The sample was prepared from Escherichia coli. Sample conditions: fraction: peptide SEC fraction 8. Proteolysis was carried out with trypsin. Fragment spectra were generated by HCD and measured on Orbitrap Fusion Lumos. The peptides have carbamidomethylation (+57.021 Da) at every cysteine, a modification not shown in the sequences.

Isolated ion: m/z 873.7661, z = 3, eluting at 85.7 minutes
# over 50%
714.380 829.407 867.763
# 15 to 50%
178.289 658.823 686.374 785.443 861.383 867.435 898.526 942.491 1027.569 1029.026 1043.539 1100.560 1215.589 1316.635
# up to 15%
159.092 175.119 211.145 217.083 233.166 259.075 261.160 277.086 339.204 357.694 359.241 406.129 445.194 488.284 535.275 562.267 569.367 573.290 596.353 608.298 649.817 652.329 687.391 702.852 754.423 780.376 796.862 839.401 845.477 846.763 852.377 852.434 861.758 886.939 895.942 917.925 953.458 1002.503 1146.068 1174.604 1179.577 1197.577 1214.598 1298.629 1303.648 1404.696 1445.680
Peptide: TDLDKLVIEM(+15.99)ETN(+0.98)GTIDPEEAIR, probability 0.99
Modified residues: oxidation on M10 and deamidation on N13 | Precursor error: +5.0 ppm | Bond coverage: 18 of 22 | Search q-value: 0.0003 | Protein: DNA-directed RNA polymerase subunit alpha (rpoA, P0A7Z6) | Position in protein: 196-218 | Protein's organism: Escherichia coli | Order not fixed by the main ion series: T1-D2, L3-D4, P18-E19, A21-I22
Annotated peaks:
* 175.119 = y1
* 217.083 = b2
* 259.075 = internal EM(+15.99)-H2O
* 277.086 = internal EM(+15.99)
* 357.694 = y6++
* 359.241 = y3
* 406.129 = internal EM(+15.99)E
* 445.194 = b4
* 488.284 = y4
* 573.290 = b5
* 608.298 = y11++
* 649.817 = y12-H2O++
* 652.329 = b11++
* 658.823 = y12++
* 686.374 = b6
* 702.852 = b12++
* 714.380 = y6
* 785.443 = b7
* 796.862 = y14++
* 829.407 = y7
* 839.401 = b15++
* 852.377 = y15-H2O++
* 852.434 = p-CH4SO+++
* 861.383 = y15++
* 867.763 = p-H2O+++
* 886.939 = b16-H2O++
* 895.942 = b16++
* 898.526 = b8
* 917.925 = y16++
* 942.491 = y8
* 953.458 = b17++
* 1027.569 = b9
* 1043.539 = y9
* 1100.560 = y10
* 1174.604 = b10
* 1197.577 = y11-H2O
* 1215.589 = y11
* 1298.629 = y12-H2O
* 1303.648 = b11
* 1316.635 = y12
* 1404.696 = b12
* 1445.680 = y13